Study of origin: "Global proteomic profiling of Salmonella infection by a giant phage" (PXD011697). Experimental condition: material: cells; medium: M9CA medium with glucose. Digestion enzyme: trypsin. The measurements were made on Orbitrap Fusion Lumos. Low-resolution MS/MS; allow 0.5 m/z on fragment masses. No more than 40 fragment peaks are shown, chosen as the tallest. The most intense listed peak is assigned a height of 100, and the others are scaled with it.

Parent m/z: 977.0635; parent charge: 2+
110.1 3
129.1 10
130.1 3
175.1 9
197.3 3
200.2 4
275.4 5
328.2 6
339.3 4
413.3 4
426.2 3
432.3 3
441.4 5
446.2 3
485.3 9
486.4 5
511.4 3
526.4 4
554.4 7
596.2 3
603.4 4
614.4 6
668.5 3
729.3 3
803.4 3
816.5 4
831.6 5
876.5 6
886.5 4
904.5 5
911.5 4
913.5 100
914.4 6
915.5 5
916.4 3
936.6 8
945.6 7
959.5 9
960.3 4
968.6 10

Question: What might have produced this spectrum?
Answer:
1) KAQIILAHYVSDEPLKK | 99%

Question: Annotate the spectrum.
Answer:
y2	275.4
y4	485.3
y5	614.4
y6	729.3
y7	816.5
b2	200.2
b3	328.2
b4	441.4
b5	554.4
y1-H2O	129.1
a4	413.3
a5	526.4
imm H	110.1

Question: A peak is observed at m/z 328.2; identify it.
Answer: The ion b3 accounts for m/z 328.2: the first 3 residues (KAQ), charge 1+.